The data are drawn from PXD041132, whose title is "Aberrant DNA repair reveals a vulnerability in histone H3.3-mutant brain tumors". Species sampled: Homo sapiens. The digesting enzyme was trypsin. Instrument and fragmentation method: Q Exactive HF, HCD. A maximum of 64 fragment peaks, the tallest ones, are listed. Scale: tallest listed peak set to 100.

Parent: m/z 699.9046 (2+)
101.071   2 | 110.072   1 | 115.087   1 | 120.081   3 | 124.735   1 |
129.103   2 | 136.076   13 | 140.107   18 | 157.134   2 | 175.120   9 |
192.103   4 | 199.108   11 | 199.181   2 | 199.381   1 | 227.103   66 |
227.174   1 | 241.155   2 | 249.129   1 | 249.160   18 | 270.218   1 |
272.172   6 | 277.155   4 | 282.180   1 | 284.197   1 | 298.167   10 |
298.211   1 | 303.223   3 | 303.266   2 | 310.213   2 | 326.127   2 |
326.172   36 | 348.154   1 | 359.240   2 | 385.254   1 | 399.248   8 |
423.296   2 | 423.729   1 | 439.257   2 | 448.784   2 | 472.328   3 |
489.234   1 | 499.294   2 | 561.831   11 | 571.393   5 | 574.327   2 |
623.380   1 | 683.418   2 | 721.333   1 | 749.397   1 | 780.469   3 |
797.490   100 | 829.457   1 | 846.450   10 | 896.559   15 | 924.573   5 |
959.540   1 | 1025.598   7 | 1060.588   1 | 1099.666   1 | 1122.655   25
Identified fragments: 175.120 [y1 +R] | 359.240 [y2 +K(prop)] | 472.328 [y3 +L] | 571.393 [y4 +V] | 797.490 [y6 +PE] | 399.248 [y6^2+] | 896.559 [y7 +V] | 448.784 [y7^2+] | 1025.598 [y8 +E] | 1122.655 [y9 +P] | 561.831 [y9^2+] | 277.155 [b2 +LY] | 683.418 [y5-17] | 780.469 [y6-17] | 249.160 [a2] | 199.108 [int. PE-28] | 227.103 [int. PE] | 270.218 [int. LK(prop)-28] | 298.211 [int. LK(prop)] | 326.172 [int. PEV] | 439.257 [int. PEVL] | 489.234 [int. YPEV] | 623.380 [int. PEVLK(prop)] | 136.076 [immonium Y]
Candidate: LYPEVPEVLK(prop)R
Confidence: probable
Modifications: propionylation on K10
Backbone bonds with an ion: 8 of 10
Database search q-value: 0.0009
Organism: Homo sapiens